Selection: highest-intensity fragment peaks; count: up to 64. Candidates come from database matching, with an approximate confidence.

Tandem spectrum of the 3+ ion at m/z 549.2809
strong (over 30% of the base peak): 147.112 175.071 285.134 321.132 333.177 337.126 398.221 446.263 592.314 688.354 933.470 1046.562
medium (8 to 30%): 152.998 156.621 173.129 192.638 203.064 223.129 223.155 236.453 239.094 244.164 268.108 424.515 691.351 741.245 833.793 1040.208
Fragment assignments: y1 (147.11), y3 (333.18), y4 (446.26), y6 (691.35), y8 (933.47), y9 (1046.56), y10^2+ (592.31), b2 (203.06), a2 (175.07), int(FH) (285.13), int(IFH) (398.22)
Peptide: DSIFHILENMLGEK 99%
PTMs: none | Chemical formula: C73H116N18O23S | Bonds covered: 8 of 13 | Observed mass: 1644.821 Da | Order not fixed by the main ion series: D1-S2, I3-F4, L7-E8, N9-M10, G12-E13

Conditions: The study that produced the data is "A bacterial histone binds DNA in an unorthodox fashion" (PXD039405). Sample details: organism: Bdellovibrio bacteriovorus; material: cells; extract: whole cell extract; method: Q Exactive, HCD, 120 min gradient. Enzyme used for proteolysis: trypsin. The fragments were produced by HCD.